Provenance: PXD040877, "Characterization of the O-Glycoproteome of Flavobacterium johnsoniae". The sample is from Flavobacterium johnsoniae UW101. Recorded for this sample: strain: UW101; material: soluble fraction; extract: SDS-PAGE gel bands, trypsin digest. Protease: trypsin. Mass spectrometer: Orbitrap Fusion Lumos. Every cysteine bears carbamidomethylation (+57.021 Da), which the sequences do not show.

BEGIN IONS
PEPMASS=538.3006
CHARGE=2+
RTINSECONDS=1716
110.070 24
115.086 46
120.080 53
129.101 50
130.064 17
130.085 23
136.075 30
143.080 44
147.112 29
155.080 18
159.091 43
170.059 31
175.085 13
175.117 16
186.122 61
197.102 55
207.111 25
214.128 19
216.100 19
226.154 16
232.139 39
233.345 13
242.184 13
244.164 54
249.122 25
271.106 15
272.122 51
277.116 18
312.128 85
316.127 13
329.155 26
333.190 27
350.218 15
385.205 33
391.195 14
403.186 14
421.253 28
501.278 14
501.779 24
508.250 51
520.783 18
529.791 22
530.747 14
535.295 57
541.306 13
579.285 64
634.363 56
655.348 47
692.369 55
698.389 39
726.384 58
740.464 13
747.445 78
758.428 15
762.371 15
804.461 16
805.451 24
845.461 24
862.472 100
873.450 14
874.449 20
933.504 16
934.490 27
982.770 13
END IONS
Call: GRDLVNAFR[+28.0313] 0.90
PTMs: dimethylation on R9
Theoretical neutral mass: 1074.5934 Da
Precursor mass error: -6.3 ppm
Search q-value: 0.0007
Protein: GldK (gldK, A5FIS8)
Residues: 302-310
Order not fixed by the main ion series: G1-R2
Assigned peaks: 120.080 F immonium, 186.122 y(1)-NH3, 197.102 b(2)-NH3, 214.128 b(2), 312.128 b(3)-NH3, 329.155 b(3), 333.190 y(2)-NH3, 350.218 y(2), 421.253 y(3), 501.278 y(8)-NH3++, 529.791 parent-NH3++, 535.295 y(4), 541.306 b(5), 634.363 y(5), 655.348 b(6), 698.389 a(7), 726.384 b(7), 747.445 y(6), 845.461 a(8), 862.472 y(7), 873.450 b(8)